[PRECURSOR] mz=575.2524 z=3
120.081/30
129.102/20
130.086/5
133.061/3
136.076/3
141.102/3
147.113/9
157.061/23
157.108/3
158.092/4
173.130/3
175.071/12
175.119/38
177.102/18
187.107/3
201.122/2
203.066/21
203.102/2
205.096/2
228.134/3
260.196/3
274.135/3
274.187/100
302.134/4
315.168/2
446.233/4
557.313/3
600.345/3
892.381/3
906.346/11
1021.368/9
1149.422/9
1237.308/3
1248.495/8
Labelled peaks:
175.119  y1 +R
274.187  y2 +V
446.233  y4 +GD
892.381  y8
203.066  b2 +SD
302.134  b3 +V
157.108  y1-H2O
158.092  y1-NH3
175.071  a2
228.134  int VQ
Assignment: SDVQDMRDMAEGDVR
Conf.: highly likely
Other possibilities: none
Molecular formula: C66H110N22O28S2; Calculated monoisotopic mass: 1722.7301 Da; Mass error: +3.0 ppm; Share of listed intensity explained: 52%; Backbone bonds with an ion: 6 of 14; Observed mass: 1722.735 Da; Order not shown by the fragments: S1-D2, Q4-R7, D8-E11, G12-D13

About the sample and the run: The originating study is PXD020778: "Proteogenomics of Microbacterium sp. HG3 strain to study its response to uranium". Origin (species): Microbacterium sp. Sample conditions: strain: HG3. Protein cleavage by trypsin. Spectrometer: Q Exactive HF.